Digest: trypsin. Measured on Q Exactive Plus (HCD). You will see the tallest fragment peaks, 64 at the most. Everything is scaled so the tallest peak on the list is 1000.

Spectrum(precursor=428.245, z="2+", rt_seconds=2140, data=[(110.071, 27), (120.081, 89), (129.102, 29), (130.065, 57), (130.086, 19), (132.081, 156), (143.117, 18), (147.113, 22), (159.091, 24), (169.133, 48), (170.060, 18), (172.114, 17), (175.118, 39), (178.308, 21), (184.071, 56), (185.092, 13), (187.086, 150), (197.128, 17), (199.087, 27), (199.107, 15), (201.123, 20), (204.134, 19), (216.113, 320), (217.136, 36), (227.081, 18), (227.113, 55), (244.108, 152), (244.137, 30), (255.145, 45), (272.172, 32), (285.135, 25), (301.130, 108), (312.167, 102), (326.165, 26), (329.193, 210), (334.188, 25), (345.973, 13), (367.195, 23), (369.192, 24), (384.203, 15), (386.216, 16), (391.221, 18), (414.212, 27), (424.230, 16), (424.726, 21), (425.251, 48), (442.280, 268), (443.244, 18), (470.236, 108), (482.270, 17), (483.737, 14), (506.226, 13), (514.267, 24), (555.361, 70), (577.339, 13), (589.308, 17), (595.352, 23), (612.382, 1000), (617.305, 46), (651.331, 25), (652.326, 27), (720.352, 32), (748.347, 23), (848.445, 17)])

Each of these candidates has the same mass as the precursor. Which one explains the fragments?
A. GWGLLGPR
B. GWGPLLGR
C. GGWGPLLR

The answer is A. Looking at matched b and y ions, we get 9 for A, 5 for B and 3 for C.

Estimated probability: 99%
Fragment matches:
  159.09 immonium W
  175.12 y1
  216.11 a2
  244.11 b2
  255.15 y2-NH3
  272.17 y2
  301.13 b3
  312.17 y3-NH3
  329.19 y3
  386.22 a4
  391.22 y7-NH3 2+
  414.21 b4
  425.25 y4-NH3
  442.28 y4
  555.36 y5
  595.35 y6-NH3
  612.38 y6